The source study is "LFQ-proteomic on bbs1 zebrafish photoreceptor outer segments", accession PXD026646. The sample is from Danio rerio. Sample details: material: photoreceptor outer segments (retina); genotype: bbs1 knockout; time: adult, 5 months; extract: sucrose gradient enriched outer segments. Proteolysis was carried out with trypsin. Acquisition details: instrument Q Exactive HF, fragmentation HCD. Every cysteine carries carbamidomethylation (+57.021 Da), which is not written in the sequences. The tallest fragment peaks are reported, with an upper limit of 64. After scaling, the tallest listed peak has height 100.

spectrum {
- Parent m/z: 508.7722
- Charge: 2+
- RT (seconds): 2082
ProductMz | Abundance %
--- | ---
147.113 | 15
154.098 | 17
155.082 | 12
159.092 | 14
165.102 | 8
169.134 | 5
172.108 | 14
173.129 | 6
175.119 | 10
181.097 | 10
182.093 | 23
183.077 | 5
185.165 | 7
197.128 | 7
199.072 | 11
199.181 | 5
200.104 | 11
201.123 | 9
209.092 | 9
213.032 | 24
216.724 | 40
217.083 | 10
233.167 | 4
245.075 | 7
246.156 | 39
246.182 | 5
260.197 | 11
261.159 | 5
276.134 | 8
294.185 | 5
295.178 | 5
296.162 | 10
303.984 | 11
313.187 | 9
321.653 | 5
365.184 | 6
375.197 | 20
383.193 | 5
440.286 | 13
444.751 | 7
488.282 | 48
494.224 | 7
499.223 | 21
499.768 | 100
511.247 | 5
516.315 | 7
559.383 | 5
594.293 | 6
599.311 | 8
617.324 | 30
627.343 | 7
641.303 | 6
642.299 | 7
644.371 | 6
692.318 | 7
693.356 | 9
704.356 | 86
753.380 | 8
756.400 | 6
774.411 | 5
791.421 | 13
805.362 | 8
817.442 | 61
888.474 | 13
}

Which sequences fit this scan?
QALSEIEAR (almost certain, 99%)

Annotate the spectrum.
a(2) (172.11), internal-LS-28 (173.13), y(1) (175.12), b(2)-18 (182.09), b(2)-17 (183.08), internal-SE-18 (199.07), b(2) (200.10), internal-LS (201.12), internal-SE (217.08), y(2) (246.16), b(3)-18 (295.18), b(3)-17 (296.16), b(3) (313.19), y(3) (375.20), b(4)-17 (383.19), y(4) (488.28), p-18^2+ (499.77), b(5)-18 (511.25), y(5)-18 (599.31), y(5) (617.32), y(6) (704.36), b(7)-18 (753.38), y(7) (817.44), y(8) (888.47)

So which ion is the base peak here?
m/z: 499.768 | Ion: p-18^2+ | Description: the whole peptide after loss of water

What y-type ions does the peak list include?
y1, y2, y3, y4, y5, y6, y7 and y8.

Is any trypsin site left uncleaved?
There are none.

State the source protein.
Syntaxin-3 (stx3b, Q6PHV0), residues 187 to 195; the same sequence is also encoded elsewhere (other genes: 1).